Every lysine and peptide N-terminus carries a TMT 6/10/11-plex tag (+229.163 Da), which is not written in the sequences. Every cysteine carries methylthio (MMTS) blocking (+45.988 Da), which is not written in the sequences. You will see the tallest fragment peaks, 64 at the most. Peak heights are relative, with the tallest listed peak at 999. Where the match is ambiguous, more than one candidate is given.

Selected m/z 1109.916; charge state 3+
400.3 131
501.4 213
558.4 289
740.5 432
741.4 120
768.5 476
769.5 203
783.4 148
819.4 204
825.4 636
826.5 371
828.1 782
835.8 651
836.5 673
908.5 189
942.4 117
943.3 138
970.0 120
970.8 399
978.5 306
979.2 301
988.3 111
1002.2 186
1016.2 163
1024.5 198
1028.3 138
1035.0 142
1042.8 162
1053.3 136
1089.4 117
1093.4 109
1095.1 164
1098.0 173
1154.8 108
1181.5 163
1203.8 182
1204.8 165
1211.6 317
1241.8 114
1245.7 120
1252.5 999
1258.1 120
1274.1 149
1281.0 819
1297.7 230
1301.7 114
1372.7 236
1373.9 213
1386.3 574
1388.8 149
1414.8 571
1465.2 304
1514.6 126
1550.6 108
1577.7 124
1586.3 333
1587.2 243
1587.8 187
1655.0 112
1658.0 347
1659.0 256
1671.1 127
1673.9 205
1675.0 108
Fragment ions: y9 = 783.4, y12 = 1024.5, y15 = 1297.7, y16 = 1655.0, y16++ = 828.1, y19++ = 970.8, y25++ = 1203.8, y26++ = 1252.5, y27++ = 1281.0, y31++ = 1465.2, b2 = 400.3, b6 = 768.5, b7 = 825.4, b14 = 1388.8, b17 = 1673.9, b18++ = 1016.2, b22++ = 1181.5, b25++ = 1301.7, b32++ = 1577.7, b3 or y5 = 501.4, b4 or y6 = 558.4, b6 13C = 769.5, b7 13C = 826.5, b17 13C = 1675.0
Interpretation: GLTGPIGPP[Oxidation]GPAGAP[Oxidation]GDKGESGPSGPAGPTGAR - very low, 35%

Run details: The sample was taken from Homo sapiens. The digestion used trypsin. Fragmentation: CID; instrument: Orbitrap Fusion Lumos. Fragment m/z values are accurate only to about 0.5.